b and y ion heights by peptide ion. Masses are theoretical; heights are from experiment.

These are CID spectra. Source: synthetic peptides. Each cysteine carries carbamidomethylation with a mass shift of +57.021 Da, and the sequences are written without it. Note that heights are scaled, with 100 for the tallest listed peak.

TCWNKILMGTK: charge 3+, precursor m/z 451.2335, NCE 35
147.113 = 1 [y1]; 153.095 = 1 [y3++]; 218.615 = 3 [y4++]; 248.160 = 1 [y2]; 262.086 = 20 [b2]; 275.157 = 5 [y5++]; 305.182 = 13 [y3]; 331.699 = 5 [y6++]
345.655 = 3 [b5++]; 395.746 = 4 [y7++]; 402.197 = 14 [b6++]; 436.222 = 52 [y4]; 452.768 = 1 [y8++]; 458.739 = 1 [b7++]; 524.259 = 4 [b8++]; 545.807 = 100 [y9++]
549.307 = 51 [y5]; 552.770 = 1 [b9++]; 562.208 = 3 [b4]; 603.294 = 2 [b10++]; 625.823 = 26 [y10++]; 662.391 = 8 [y6]; 690.303 = 15 [b5]; 790.486 = 1 [y7]
803.387 = 11 [b6]; 904.528 = 1 [y8]; 916.471 = 3 [b7]; 1047.511 = 1 [b8]; 1104.533 = 1 [b9]

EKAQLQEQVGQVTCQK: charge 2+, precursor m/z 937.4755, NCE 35
275.171 = 1 [y2]; 329.182 = 2 [b3]; 435.202 = 14 [y3]; 457.241 = 2 [b4]; 460.237 = 1 [y8++]; 478.246 = 1 [b8++]; 524.266 = 1 [y9++]; 536.250 = 36 [y4]
570.325 = 5 [b5]; 620.320 = 1 [b11++]; 635.318 = 23 [y5]; 669.854 = 1 [b12++]; 698.383 = 6 [b6]; 709.359 = 3 [y12++]; 720.378 = 1 [b13++]; 763.377 = 7 [y6]
773.388 = 2 [y13++]; 800.393 = 3 [b14++]; 808.907 = 5 [y14++]; 820.398 = 90 [y7]; 827.426 = 8 [b7]; 864.423 = 5 [b15++]; 872.954 = 23 [y15++]; 919.467 = 100 [y8]
955.484 = 7 [b8]; 1047.525 = 22 [y9]; 1054.553 = 25 [b9]; 1111.574 = 5 [b10]; 1176.568 = 43 [y10]; 1239.633 = 11 [b11]; 1304.626 = 35 [y11]; 1338.701 = 22 [b12]
1417.710 = 29 [y12]; 1439.749 = 11 [b13]; 1545.769 = 9 [y13]; 1599.780 = 4 [b14]; 1616.806 = 12 [y14]; 1727.838 = 2 [b15]

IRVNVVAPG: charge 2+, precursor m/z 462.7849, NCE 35
173.092 = 53 [y2]; 242.156 = 1 [b4++]; 244.129 = 15 [y3]; 270.192 = 1 [b2]; 341.224 = 1 [b6++]; 343.198 = 1 [y4]; 369.261 = 1 [b3]; 376.742 = 6 [b7++]
425.269 = 6 [b8++]; 442.266 = 1 [y5]; 483.304 = 1 [b4]; 556.309 = 1 [y6]; 582.372 = 3 [b5]; 655.377 = 1 [y7]; 681.441 = 20 [b6]; 752.478 = 100 [b7]
811.478 = 1 [y8]

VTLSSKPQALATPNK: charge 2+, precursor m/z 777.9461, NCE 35
261.156 = 1 [y2]; 314.207 = 1 [b3]; 357.213 = 2 [b7++]; 358.208 = 18 [y3]; 401.239 = 3 [b4]; 421.243 = 1 [b8++]; 459.256 = 9 [y4]; 470.267 = 8 [y9++]
488.271 = 4 [b5]; 513.303 = 1 [b10++]; 530.293 = 7 [y5]; 534.314 = 4 [y10++]; 577.830 = 2 [y11++]; 599.346 = 2 [b12++]; 616.366 = 6 [b6]; 621.346 = 11 [y12++]
643.377 = 4 [y6]; 647.872 = 1 [b13++]; 677.888 = 24 [y13++]; 704.893 = 2 [b14++]; 713.419 = 3 [b7]; 714.414 = 4 [y7]; 728.412 = 10 [y14++]; 841.478 = 2 [b8]
842.473 = 2 [y8]; 912.515 = 3 [b9]; 939.526 = 100 [y9]; 1025.599 = 9 [b10]; 1067.621 = 13 [y10]; 1096.636 = 12 [b11]; 1154.653 = 11 [y11]; 1197.684 = 25 [b12]
1241.685 = 9 [y12]; 1294.737 = 1 [b13]; 1354.769 = 4 [y13]; 1408.779 = 2 [b14]

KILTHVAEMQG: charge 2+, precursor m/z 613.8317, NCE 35
204.098 = 7 [y2]; 242.186 = 3 [b2]; 297.192 = 1 [b5++]; 335.138 = 11 [y3]; 355.270 = 6 [b3]; 382.245 = 1 [b7++]; 386.176 = 1 [y7++]; 446.766 = 6 [b8++]
456.318 = 6 [b4]; 464.181 = 5 [y4]; 493.242 = 2 [y9++]; 512.286 = 20 [b9++]; 535.218 = 12 [y5]; 576.316 = 100 [b10++]; 593.377 = 11 [b5]; 634.286 = 5 [y6]
692.445 = 26 [b6]; 763.482 = 19 [b7]; 771.345 = 11 [y7]; 872.393 = 14 [y8]; 892.525 = 27 [b8]; 985.477 = 11 [y9]; 1023.566 = 33 [b9]; 1098.561 = 12 [y10]

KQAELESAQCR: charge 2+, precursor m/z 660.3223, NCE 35
257.161 = 10 [b2]; 311.142 = 9 [y5++]; 328.198 = 3 [b3]; 335.150 = 9 [y2]; 457.241 = 23 [b4]; 463.208 = 25 [y3]; 493.251 = 5 [b9++]; 532.245 = 3 [y9++]
534.245 = 42 [y4]; 570.325 = 16 [b5]; 573.266 = 5 [b10++]; 596.275 = 12 [y10++]; 621.277 = 81 [y5]; 699.367 = 20 [b6]; 750.320 = 55 [y6]; 786.399 = 8 [b7]
857.436 = 10 [b8]; 863.404 = 100 [y7]; 985.495 = 5 [b9]; 992.447 = 30 [y8]; 1063.484 = 91 [y9]; 1145.526 = 5 [b10]; 1191.542 = 34 [y10]

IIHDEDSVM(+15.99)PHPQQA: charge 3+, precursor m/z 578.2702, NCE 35
218.114 = 4 [y2]; 227.175 = 1 [b2]; 240.134 = 1 [b4++]; 304.656 = 1 [b5++]; 339.172 = 4 [y6++]; 346.172 = 1 [y3]; 362.169 = 1 [b6++]; 364.234 = 1 [b3]
405.685 = 3 [b7++]; 412.690 = 22 [y7++]; 443.225 = 4 [y4]; 455.219 = 21 [b8++]; 462.224 = 9 [y8++]; 479.261 = 3 [b4]; 505.740 = 12 [y9++]; 528.737 = 65 [b9++]
563.253 = 6 [y10++]; 608.304 = 2 [b5]; 645.793 = 9 [b11++]; 677.337 = 34 [y6]; 685.288 = 1 [y12++]; 694.319 = 2 [b12++]; 723.331 = 4 [b6]; 753.818 = 3 [y13++]
758.348 = 68 [b13++]; 810.360 = 13 [y14++]; 810.363 = 13 [b7]; 822.378 = 100 [b14++]; 824.372 = 28 [y7]; 909.431 = 14 [b8]; 923.440 = 1 [y8]; 1056.467 = 6 [b9]